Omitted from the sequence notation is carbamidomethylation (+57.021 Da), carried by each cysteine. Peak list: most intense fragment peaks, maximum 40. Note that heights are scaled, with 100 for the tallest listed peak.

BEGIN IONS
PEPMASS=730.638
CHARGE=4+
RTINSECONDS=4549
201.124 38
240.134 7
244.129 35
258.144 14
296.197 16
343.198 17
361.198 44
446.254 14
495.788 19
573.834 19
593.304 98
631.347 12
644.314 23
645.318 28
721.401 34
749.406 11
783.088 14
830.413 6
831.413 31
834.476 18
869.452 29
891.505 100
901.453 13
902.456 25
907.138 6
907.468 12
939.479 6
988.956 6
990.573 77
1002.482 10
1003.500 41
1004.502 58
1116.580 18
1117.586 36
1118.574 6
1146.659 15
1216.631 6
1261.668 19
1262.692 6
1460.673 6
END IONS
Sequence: LSLGSDTGGSIRQPAAFN(+0.98)GVVGIKPTYGR - good, 90%
Intensity explained: 62% | Bond coverage: 11 of 28 | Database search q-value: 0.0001 | Source protein: Glutamyl-tRNA(Gln) amidotransferase subunit A (gatA, Q8DSG5) | Taxon: Streptococcus mutans | Neutral mass: 2918.523 Da | Residues whose order the peaks leave open: L1-S2, G4-D6, G8-F17, G19-V20, P25-R29
Assigned peaks:
m/z 891.505: y8
m/z 593.304: y5
m/z 990.573: y9
m/z 361.198: y6^2
m/z 201.124: b2
m/z 721.401: y6
m/z 869.452: y26^3
m/z 495.788: y9^2
m/z 1261.668: y12
m/z 573.834: y11^2
m/z 834.476: y7
m/z 296.197: b3-18
m/z 1146.659: y11
m/z 783.088: y23^3
m/z 258.144: int. SLG
m/z 446.254: y8^2
m/z 907.468: y27^3 iso1
m/z 631.347: y12^2
m/z 749.406: y22^3
m/z 240.134: int. PAA
m/z 907.138: y27^3

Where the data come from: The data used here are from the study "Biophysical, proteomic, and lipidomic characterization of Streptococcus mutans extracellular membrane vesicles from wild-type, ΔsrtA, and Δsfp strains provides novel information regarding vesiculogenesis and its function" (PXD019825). In terms of species, the sample is from Streptococcus mutans serotype C. Experimental condition: material: cytoplasmic membrane; medium: Terleckyj defined medium; genotype: srtA deletion. Protease used: trypsin. MS/MS acquired on Q Exactive HF.